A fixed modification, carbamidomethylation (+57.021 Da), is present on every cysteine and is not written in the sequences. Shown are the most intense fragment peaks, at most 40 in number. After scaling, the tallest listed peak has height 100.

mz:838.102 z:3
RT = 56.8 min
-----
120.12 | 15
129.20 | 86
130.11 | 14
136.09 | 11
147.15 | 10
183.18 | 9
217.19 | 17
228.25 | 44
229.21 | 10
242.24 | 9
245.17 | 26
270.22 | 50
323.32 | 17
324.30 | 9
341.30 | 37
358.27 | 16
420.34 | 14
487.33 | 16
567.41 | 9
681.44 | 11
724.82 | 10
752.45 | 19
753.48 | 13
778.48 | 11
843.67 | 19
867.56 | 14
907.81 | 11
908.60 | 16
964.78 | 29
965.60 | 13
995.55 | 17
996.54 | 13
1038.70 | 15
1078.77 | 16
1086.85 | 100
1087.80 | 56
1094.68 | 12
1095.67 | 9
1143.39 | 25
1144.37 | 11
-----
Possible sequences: {"VKLPFIEYQGDKVQDANFCIK": "99%"}
Elemental formula: C115H178N28O33S | Theoretical neutral mass: 2511.2832 Da | Bond coverage: 11 of 20 | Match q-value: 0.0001 | Source protein: Failed axon connections protein (A0A913XQ18) | Organism: Exaiptasia diaphana | Precursor neutral mass: 2511.284 Da
Peaks accounted for:
-----
120.12 | 15 F immonium
129.20 | 86 y1-H2O
130.11 | 14 unknown
136.09 | 11 Y immonium
147.15 | 10 y1
183.18 | 9 unknown
217.19 | 17 unknown
228.25 | 44 b2
229.21 | 10 unknown
242.24 | 9 y2-H2O
245.17 | 26 unknown
270.22 | 50 unknown
323.32 | 17 b3-H2O
324.30 | 9 unknown
341.30 | 37 b3
358.27 | 16 unknown
420.34 | 14 y3
487.33 | 16 unknown
567.41 | 9 y4
681.44 | 11 y5
724.82 | 10 y18³⁺
752.45 | 19 y6
753.48 | 13 unknown
778.48 | 11 unknown
843.67 | 19 y14²⁺
867.56 | 14 y7
907.81 | 11 b16-H2O²⁺ or y15²⁺
908.60 | 16 unknown
964.78 | 29 y16²⁺ or b17-H2O²⁺
965.60 | 13 unknown
995.55 | 17 y8
996.54 | 13 y8 13C
1038.70 | 15 unknown
1078.77 | 16 unknown
1086.85 | 100 y18²⁺
1087.80 | 56 unknown
1094.68 | 12 y9
1095.67 | 9 y9 13C
1143.39 | 25 y19²⁺
1144.37 | 11 unknown
-----

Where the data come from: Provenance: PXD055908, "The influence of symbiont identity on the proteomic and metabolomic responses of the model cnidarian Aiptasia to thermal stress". The sample under study is from Exaiptasia diaphana. The sample: material: host tissue fraction (symbionts removed). The protease used was trypsin. Precursors were fragmented using HCD; instrument: Orbitrap Fusion Lumos. Expect fragment mass errors of up to 0.5 m/z.